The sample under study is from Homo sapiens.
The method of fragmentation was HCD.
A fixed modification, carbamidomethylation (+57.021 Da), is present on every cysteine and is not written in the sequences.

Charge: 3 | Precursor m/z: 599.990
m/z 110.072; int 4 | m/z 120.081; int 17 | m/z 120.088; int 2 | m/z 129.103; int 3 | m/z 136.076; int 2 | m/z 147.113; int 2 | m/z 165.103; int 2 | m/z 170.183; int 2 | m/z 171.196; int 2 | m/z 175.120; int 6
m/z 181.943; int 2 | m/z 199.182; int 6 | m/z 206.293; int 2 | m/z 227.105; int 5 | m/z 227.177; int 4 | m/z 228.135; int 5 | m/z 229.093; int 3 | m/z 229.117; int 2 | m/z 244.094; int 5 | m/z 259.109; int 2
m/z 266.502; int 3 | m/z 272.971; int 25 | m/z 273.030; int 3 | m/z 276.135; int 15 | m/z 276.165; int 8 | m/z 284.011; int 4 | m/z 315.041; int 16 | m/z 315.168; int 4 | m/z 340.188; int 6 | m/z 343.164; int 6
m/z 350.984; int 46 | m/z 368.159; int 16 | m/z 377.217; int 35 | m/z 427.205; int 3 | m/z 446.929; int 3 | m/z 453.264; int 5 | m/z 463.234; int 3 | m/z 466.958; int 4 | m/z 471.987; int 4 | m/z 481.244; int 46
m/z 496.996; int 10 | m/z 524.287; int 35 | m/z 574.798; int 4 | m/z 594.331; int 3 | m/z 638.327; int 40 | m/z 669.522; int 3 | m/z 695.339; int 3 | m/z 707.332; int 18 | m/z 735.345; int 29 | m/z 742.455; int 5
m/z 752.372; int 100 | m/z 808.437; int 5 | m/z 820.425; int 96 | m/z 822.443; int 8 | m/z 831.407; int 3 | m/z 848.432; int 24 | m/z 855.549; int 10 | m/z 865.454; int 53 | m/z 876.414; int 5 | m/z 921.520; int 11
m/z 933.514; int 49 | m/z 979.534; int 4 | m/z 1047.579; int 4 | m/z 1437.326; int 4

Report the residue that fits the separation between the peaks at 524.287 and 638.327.
The residue matching the gap of 114.040 is asparagine (N), residue mass 114.043.

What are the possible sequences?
{"TEHIPEIILNNFTTR": 0.99}

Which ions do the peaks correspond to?
y1 175.120, y2 276.165, y3 377.217, y4 524.287, y5 638.327, y6 752.372, y7 865.454, b3 368.159, b4 481.244, b6 707.332, b7 820.425, b8 933.514, y6-17 735.345, y7-17 848.432, b4-18 463.234, internal II-28 199.182, internal PE 227.105, internal II 227.177, internal LN 228.135, internal NN 229.093, internal IPE 340.188, imm. H 110.072, imm. F 120.081

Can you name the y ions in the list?
y1, y2, y3, y4, y5, y6 and y7.

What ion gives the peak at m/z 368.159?
The ion b3 gives the peak at m/z 368.159; it corresponds to the first 3 residues (TEH), charge 1+.

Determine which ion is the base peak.
That's y6 at m/z 752.372, in other words the last 6 residues (NNFTTR), charge 1+.